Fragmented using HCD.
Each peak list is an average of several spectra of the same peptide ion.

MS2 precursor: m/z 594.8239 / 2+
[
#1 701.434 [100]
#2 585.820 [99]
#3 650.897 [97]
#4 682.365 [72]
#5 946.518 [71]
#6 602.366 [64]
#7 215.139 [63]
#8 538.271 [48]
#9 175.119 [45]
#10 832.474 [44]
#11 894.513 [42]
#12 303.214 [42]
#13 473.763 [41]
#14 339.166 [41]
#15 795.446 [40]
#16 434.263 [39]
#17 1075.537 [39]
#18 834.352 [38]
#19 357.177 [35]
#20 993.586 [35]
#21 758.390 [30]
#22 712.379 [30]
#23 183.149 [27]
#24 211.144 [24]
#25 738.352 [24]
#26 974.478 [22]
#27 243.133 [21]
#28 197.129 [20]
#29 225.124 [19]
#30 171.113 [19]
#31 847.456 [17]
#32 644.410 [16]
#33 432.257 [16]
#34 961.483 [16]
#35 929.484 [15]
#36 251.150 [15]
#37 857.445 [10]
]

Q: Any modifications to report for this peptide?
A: No reportable modification.

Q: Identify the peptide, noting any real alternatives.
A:
#1 ELNMGVLEKR - almost certain, 99%

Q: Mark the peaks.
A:
701.434	y6
585.820	prec-H2O++
946.518	y8
215.139	a2
175.119	y1
832.474	y7
303.214	y2
473.763	y8++
339.166	b3-H2O
357.177	b3
243.133	b2
225.124	b2-H2O
644.410	y5
432.257	y3
929.484	y8-NH3